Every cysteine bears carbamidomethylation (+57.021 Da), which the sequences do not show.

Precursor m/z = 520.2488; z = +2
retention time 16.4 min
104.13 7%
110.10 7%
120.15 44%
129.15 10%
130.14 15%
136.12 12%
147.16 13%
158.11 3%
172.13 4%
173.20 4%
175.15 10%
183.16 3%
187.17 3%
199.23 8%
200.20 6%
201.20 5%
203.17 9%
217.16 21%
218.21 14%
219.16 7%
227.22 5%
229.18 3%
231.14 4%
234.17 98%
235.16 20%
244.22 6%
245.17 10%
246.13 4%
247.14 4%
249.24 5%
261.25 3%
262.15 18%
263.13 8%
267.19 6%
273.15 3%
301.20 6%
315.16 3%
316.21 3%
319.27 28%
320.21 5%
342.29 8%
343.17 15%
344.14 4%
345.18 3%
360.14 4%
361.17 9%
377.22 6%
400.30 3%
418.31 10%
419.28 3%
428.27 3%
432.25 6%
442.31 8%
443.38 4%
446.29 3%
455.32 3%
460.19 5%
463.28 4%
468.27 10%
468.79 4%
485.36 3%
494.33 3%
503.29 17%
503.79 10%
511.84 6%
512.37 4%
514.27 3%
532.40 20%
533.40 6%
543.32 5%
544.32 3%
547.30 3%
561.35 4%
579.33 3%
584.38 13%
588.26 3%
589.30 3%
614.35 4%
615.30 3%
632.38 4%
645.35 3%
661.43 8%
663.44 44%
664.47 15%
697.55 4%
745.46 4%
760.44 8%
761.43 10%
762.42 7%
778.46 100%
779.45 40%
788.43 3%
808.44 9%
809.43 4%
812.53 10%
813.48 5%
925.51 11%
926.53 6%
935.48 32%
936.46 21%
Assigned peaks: 104.13: imm(M); 120.15: imm(F); 129.15: y1-H2O; 130.14: y1-NH3; 147.16: y1; 218.21: y2; 234.17: a2; 244.22: b2-H2O; 245.17: b2-NH3; 262.15: b2; 301.20: y3-H2O; 319.27: y3; 360.14: b3-NH3; 377.22: b3; 400.30: y4-H2O; 418.31: y4; 419.28: y4+i; 532.40: y5; 533.40: y5+i; 645.35: y6-H2O; 663.44: y6; 664.47: y6+i; 760.44: y7-H2O; 761.43: y7-NH3; 778.46: y7; 779.45: y7+i; 925.51: y8; 926.53: y8+i
Plausible peptides:
* NFDMNVTAK | firm
Formula: C44H70N12O15S | Calculated monoisotopic mass: 1038.4804 Da | Mass error: +2.5 ppm | Matched intensity: 54% | Bonds covered: 8 of 8 | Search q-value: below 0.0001 | Protein: Iron-sulfur cluster carrier protein (Nmar_1234, A9A1F1) | Position in protein: 72-80 | Organism: Nitrosopumilus maritimus | Measured neutral mass: 1038.483 Da | Residues the ladder does not order: none

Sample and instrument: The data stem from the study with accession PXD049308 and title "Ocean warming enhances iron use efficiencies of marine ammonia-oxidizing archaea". The sample originates from Nitrosopumilus maritimus SCM1. Enzyme: trypsin. Spectrometer: Orbitrap Fusion. MS2 resolution: low (0.5 m/z tolerance).